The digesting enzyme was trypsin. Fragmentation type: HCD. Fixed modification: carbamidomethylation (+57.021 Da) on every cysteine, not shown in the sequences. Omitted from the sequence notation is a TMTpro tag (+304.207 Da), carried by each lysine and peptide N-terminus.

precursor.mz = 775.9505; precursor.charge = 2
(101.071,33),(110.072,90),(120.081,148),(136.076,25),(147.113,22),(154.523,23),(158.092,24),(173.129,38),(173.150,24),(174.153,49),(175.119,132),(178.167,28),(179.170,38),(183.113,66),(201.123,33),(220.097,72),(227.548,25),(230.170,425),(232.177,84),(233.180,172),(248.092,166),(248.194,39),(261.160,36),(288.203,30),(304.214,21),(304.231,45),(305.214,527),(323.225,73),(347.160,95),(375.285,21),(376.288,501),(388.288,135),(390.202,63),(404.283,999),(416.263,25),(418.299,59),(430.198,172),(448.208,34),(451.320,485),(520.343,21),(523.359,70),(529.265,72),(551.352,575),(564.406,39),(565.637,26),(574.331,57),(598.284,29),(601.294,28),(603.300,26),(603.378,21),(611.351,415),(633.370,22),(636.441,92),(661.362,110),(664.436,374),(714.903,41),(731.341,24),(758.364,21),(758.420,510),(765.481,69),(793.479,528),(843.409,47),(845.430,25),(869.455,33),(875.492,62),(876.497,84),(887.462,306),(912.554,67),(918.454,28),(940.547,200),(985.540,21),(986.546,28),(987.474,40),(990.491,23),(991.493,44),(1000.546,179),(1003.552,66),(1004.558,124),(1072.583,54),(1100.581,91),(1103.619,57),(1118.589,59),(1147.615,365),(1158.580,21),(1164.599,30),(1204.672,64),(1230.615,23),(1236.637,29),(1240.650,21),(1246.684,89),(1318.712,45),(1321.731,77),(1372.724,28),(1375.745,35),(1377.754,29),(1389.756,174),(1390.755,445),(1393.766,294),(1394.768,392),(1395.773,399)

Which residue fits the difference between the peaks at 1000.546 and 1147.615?
The two peaks differ by 147.069; this matches phenylalanine (F), residue mass 147.068.

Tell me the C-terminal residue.
It is lysine (K).

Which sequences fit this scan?
VFLEFCK
Estimated confidence: confident, 99%

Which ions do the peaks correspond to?
imm. F = 120.081; internal FL = 261.160; whole tag = 305.214; a_1 = 376.288; internal FLE = 390.202; b_1 = 404.283; y_1 = 451.320; a_2 = 523.359; b_2 = 551.352; y_2 = 611.351; a_3 = 636.441; b_3 = 664.436; y_3 = 758.420; a_4 = 765.481; b_4 = 793.479; y_4-H2O = 869.455; y_4 = 887.462; a_5 = 912.554; b_5 = 940.547; y_5 = 1000.546; a_6 = 1072.583; b_6 = 1100.581; y_6 = 1147.615